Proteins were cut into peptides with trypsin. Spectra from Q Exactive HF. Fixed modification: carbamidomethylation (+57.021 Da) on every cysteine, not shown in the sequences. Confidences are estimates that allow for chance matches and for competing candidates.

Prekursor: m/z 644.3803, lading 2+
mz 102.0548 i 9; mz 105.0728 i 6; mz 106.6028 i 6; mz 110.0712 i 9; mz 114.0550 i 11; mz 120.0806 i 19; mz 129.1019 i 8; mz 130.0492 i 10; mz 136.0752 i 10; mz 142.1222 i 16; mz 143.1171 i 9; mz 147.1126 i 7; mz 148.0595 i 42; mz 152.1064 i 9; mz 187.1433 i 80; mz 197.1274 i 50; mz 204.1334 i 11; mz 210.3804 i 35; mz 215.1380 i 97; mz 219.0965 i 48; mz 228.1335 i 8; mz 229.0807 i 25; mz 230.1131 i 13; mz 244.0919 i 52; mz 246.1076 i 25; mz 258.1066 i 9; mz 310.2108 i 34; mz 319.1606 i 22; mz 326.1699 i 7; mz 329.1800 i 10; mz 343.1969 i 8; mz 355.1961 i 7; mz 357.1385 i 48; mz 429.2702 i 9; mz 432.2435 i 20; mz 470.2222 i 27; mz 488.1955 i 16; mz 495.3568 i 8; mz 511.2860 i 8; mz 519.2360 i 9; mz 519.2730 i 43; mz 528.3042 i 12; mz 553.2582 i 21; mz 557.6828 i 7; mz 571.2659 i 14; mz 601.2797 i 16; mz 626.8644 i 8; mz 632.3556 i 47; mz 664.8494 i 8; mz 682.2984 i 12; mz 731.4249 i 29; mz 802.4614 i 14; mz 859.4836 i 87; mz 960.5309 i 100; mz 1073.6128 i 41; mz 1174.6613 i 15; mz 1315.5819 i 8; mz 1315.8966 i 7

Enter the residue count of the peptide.
The peptide is 13 residues long.

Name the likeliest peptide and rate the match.
LTLTGAVLSLDGK - 99%

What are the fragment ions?
147.1126 → y1
204.1334 → y2
319.1606 → y3
432.2435 → y4
519.2730 → y5
632.3556 → y6
731.4249 → y7
802.4614 → y8
859.4836 → y9
960.5309 → y10
1073.6128 → y11
1174.6613 → y12
215.1380 → b2
429.2702 → b4
129.1019 → y1-H2O
528.3042 → y11-H2O 2+
197.1274 → b2-H2O
310.2108 → b3-H2O
187.1433 → a2
228.1335 → int(GAV)
230.1131 → int(TGA)
329.1800 → int(TGAV)
343.1969 → int(LTGA)